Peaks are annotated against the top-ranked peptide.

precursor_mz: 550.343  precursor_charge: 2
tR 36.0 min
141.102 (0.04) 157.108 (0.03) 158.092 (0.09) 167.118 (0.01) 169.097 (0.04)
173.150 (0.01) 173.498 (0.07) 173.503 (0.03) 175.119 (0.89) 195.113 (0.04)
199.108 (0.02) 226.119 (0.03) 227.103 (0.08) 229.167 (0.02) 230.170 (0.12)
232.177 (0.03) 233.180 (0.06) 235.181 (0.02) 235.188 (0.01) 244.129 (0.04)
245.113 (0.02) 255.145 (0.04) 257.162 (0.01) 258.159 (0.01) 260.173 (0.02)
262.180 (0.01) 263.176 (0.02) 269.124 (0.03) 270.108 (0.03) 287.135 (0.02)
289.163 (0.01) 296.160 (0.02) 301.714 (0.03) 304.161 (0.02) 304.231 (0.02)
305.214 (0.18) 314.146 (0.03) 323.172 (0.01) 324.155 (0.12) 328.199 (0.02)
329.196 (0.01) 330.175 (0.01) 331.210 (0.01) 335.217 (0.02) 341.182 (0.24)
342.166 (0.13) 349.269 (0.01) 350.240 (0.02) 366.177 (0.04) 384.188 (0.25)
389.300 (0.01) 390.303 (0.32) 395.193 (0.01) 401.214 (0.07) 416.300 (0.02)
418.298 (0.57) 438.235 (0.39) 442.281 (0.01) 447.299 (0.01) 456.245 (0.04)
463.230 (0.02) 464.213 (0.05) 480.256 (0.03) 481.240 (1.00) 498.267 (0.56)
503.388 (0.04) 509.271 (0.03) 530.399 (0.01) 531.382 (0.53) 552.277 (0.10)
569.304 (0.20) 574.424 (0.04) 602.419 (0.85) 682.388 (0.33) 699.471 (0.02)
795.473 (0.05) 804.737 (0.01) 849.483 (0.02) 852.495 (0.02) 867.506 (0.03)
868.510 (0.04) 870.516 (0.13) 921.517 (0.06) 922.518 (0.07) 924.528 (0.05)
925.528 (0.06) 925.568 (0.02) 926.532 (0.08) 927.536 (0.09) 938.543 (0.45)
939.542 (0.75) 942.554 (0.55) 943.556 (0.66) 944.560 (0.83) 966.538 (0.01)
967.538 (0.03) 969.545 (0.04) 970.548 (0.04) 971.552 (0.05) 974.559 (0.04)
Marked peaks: y1 +R (175.12), y2 +E (304.16), y3 +P (401.21), y4 +P (498.27), y5 +A (569.30), y6 +I (682.39), b1 +(tmtpro)-I (418.30), b2 +I (531.38), b3 +A (602.42), b4 +P (699.47), b6 +PE (925.57), y1-H2O (157.11), y1-NH3 (158.09), y2-NH3 (287.14), y3-NH3 (384.19), y4-H2O (480.26), y4-NH3 (481.24), y5-NH3 (552.28), a1 (390.30), a2 (503.39), a3 (574.42), AP-CO internal (141.10), PP-CO internal (167.12), AP internal (169.10), PP internal (195.11), PE-CO internal (199.11), PE internal (227.10), PPE internal (324.16), APPE internal (395.19), intact tag (305.21)
Shortlist:
1. (tmtpro)-IIAPPER (confidence 0.99)
Modifications: a TMTpro tag on the N-terminus; Elemental formula: C44[13C]7H87N11[15N]2O13; Calculated monoisotopic mass: 1098.6722 Da; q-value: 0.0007; Order not shown by the fragments: none

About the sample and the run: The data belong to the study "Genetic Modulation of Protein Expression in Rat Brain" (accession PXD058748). The material is from Rattus norvegicus. Sample conditions: material: whole brain. Protease: trypsin. Spectra were acquired by HCD fragmentation; the instrument was Orbitrap Fusion.